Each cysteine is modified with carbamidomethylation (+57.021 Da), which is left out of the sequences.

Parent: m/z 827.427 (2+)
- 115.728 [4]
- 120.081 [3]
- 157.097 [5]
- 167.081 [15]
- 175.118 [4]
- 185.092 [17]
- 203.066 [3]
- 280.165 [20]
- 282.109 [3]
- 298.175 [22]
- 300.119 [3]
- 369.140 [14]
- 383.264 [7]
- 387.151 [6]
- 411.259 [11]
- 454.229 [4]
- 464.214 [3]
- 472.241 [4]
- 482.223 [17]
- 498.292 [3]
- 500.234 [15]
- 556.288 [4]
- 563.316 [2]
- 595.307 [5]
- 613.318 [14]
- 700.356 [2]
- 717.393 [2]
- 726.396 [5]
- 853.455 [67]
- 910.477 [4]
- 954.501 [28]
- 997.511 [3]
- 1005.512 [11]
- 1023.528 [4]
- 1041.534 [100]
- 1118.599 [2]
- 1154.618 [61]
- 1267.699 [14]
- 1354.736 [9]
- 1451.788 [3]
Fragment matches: y(1) +R 175.118; y(4) +SFF 556.288; y(7) +PSL 853.455; y(8) +T 954.501; y(9) +S 1041.534; y(10) +L 1154.618; y(11) +L 1267.699; y(12) +S 1354.736; y(13) +P 1451.788; y(13)²⁺ 726.396; b(2) +SD 203.066; b(3) +P 300.119; b(4) +S 387.151; b(5) +L 500.234; b(6) +L 613.318; b(7) +S 700.356; y(9)-H2O 1023.528; y(13)-H2O²⁺ 717.393; b(3)-H2O 282.109; b(4)-H2O 369.140; b(5)-H2O 482.223; b(6)-H2O 595.307; a(5) 472.241; internal PS-CO 157.097; internal PS-H2O 167.081; internal PS 185.092; internal PSL-H2O 280.165; internal PSL 298.175; internal PSLL 411.259; internal PSLLS 498.292; imm F 120.081
Assignment: SDPSLLSTPSLSFFR, 0.99
Elemental formula: C75H116N18O24; Calculated monoisotopic mass: 1652.8410 Da; Observed mass: 1652.839 Da

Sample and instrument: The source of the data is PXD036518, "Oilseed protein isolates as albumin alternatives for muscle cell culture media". Sample details: organism: Brassica napus; material: rapeseed protein isolate; extract: alkaline extraction, acid precipitation, soluble at pH 7.2, ultrafiltration 3 kDa. Digestion enzyme: trypsin. Instrument: Orbitrap Exploris 480; fragmentation: HCD.